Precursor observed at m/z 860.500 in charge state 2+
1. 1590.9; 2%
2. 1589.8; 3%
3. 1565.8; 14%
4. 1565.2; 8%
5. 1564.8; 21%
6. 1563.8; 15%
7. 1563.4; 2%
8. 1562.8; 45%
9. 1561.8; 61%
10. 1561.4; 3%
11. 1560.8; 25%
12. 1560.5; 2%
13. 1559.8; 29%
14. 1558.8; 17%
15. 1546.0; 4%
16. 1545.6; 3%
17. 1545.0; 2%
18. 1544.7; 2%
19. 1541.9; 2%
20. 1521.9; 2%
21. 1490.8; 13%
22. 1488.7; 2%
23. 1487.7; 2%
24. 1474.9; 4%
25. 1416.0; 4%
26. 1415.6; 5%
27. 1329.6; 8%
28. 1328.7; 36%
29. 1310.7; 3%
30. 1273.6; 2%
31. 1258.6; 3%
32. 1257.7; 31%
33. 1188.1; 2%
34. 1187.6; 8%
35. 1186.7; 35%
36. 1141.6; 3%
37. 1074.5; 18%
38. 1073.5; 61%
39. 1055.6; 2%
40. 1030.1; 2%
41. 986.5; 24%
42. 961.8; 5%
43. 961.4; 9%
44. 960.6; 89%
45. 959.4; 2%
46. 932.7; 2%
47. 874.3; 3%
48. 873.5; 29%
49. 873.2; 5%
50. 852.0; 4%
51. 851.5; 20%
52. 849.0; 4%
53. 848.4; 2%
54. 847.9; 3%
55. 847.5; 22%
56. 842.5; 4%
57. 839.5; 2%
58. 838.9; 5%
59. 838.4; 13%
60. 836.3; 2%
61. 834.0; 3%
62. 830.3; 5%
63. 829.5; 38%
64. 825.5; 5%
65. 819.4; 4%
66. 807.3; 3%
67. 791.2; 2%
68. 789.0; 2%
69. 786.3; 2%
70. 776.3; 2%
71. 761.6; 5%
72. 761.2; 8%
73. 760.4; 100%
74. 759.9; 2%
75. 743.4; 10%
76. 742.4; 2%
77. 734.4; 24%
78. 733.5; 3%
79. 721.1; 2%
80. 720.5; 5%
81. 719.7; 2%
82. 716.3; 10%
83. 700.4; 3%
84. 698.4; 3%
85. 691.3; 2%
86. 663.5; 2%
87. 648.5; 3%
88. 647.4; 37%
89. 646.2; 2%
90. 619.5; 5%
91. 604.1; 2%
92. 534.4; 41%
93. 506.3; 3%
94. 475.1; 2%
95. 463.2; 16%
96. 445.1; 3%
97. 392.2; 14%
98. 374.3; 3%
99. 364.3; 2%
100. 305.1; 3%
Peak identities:
374.3 y4
475.1 y5 +T
760.4 y8 +PTS
873.5 y9 +I
986.5 y10 +I
1073.5 y11 +S
1186.7 y12 +L
1257.7 y13 +A
1328.7 y14 +A
392.2 b1 +(+304.21)-S
463.2 b2 +A
534.4 b3 +A
647.4 b4 +L
734.4 b5 +S
847.5 b6 +I
960.6 b7 +I
1474.9 b13
742.4 y8-H2O
743.4 y8-NH3
1055.6 y11-H2O
1310.7 y14-H2O
716.3 b5-H2O
829.5 b6-H2O
364.3 a1
506.3 a3
619.5 a4
819.4 a6
851.5 precursor-H2O²⁺
648.5 b4+i
761.2 y8+i
1074.5 y11+i
1187.6 y12+i
1258.6 y13+i
1329.6 y14+i
Candidates:
- (+304.21)-SAALSIIPTSTGAAR, probability 99%
Mods: a TMTpro tag on the N-terminus; Calculated monoisotopic mass: 1718.9851 Da; Matched intensity: 63%; Taxon: Streptomyces formicae

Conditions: The material is from Streptomyces formicae. Experimental condition: material: whole-cell biomass; medium: SFM agar; time: 5 days growth. Proteins were proteolysed with trypsin. Acquisition: CID on Orbitrap Eclipse. Fragment masses are of low resolution, good to about 0.5 m/z.